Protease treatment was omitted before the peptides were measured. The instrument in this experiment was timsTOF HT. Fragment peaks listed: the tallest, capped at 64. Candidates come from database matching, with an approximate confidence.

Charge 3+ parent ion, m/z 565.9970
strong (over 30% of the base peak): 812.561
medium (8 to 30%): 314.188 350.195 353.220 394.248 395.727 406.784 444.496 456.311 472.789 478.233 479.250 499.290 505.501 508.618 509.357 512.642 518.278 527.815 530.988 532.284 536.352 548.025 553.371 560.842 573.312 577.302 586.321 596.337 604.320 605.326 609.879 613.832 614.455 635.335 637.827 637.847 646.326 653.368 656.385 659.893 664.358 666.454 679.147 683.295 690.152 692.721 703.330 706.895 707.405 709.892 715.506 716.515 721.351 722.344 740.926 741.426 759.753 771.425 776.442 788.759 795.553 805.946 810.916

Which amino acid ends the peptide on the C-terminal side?
Lysine (K)

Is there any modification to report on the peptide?
The answer is no.

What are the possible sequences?
SKFDVSGYPTIKILK
Probability: 0.99

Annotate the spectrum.
812.561 y7 | 721.351 b7 | 406.784 y7^2 | 715.506 y6 | 741.426 y13^2 isotope | 740.926 y13^2 | 614.455 y5 | 609.879 y11^2 | 646.326 b6-H2O | 666.454 internal PTIKIL | 703.330 b7-H2O | 478.233 b4 | 577.302 b5 | 553.371 internal PTIKI | 709.892 b13-H2O^2

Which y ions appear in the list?
y5, y6, y7, y11 and y13.

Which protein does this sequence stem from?
Protein disulfide-isomerase A4 (Pdia4, P08003), residues 123 to 137.

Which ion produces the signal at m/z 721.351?
It is b7 at m/z 721.351: the first 7 residues (SKFDVSG), charge 1+.